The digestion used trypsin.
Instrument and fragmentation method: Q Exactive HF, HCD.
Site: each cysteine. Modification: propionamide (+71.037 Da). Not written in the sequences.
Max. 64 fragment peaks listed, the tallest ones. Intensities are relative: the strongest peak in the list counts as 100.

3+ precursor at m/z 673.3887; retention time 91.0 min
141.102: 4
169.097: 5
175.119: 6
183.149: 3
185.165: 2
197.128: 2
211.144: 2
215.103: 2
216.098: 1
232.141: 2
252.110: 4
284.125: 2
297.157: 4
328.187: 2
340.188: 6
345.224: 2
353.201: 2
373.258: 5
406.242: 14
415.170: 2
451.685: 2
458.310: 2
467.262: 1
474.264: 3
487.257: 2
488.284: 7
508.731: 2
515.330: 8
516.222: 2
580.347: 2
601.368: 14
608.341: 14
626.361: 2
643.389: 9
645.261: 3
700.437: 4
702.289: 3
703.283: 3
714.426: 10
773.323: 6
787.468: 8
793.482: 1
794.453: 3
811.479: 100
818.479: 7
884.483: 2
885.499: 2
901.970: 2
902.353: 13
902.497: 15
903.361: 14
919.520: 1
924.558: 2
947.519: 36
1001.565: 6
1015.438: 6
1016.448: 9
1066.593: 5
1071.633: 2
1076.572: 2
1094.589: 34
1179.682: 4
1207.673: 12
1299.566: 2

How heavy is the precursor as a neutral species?
From (m/z − 1.00728) × 3 we get 2017.144 Da.

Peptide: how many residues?
The peptide has 19 residues.

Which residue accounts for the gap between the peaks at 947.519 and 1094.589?
Observed 147.070, residue mass 147.068, matched to phenylalanine (F).

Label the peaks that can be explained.
175.119 is y1 +R; 232.141 is y2 +G; 345.224 is y3 +L; 458.310 is y4 +L; 515.330 is y5 +G; 643.389 is y6 +Q; 714.426 is y7 +A; 811.479 is y8 +P; 406.242 is y8++; 924.558 is y9 +I; 1071.633 is y10 +F; 608.341 is b6; 353.201 is b7++ +P; 818.479 is b8 +L; 947.519 is b9 +E; 474.264 is b9++; 1094.589 is b10 +F; 1207.673 is b11 +I; 626.361 is y6-NH3; 794.453 is y8-NH3; 169.097 is b2-NH3; 1076.572 is b10-H2O; 885.499 is b17-NH3++; 580.347 is a6; 919.520 is a9; 1066.593 is a10; 1179.682 is a11; 183.149 is PL-CO internal; 197.128 is PV internal; 211.144 is PL internal; 284.125 is GPE internal; 297.157 is PAQ internal; 340.188 is PLE internal; 467.262 is PAQGL internal; 487.257 is PLEF internal

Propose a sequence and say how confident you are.
KGPEPVPLEFIPAQGLLGR, probability 0.99